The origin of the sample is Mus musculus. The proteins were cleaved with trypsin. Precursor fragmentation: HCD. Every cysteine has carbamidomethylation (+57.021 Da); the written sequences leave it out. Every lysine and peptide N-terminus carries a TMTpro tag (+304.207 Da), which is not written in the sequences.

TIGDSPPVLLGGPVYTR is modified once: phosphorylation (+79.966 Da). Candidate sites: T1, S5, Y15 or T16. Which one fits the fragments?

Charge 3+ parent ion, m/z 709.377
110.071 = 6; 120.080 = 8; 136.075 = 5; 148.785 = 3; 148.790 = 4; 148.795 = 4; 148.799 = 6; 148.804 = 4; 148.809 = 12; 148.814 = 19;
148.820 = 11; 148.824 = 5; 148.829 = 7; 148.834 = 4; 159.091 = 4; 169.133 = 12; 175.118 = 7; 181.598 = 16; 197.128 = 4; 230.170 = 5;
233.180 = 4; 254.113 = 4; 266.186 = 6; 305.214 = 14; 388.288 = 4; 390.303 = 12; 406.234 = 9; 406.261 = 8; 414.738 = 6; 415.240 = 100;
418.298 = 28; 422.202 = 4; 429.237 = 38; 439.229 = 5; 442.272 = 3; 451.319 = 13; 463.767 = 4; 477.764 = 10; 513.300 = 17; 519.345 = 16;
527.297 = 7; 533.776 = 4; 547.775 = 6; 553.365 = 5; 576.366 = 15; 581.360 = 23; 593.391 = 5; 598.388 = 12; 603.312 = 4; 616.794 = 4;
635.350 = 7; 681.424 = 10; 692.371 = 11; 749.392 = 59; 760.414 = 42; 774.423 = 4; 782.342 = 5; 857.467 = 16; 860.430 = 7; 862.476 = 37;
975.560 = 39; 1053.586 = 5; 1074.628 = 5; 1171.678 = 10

Take b1 at 406.261, b2 at 519.345 and b3 at 576.366: this evidence fits S5 and not T1. With the modification on S5 there is a fit to y7 at 749.392, y8 at 862.476 and y9 at 975.560; with it on Y15 there is not. Localization to S5 is in line with y7 at 749.392, y8 at 862.476 and y9 at 975.560; localization to T16 is not. Site = S5; peptide = TIGDS[Phospho]PPVLLGGPVYTR.

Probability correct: 99%
Ion assignments: y7 749.39, b5-H3PO4 760.41, y9 975.56, y8 862.48, b2 519.35, b6-H3PO4 857.47, b3 576.37, whole tag 305.21, y6 692.37, y11 1171.68, b1 406.26, y5 635.35, y1 175.12, y10 1074.63, y3 439.23, b8-H3PO4 1053.59, immonium Y 136.08, y3-NH3 422.20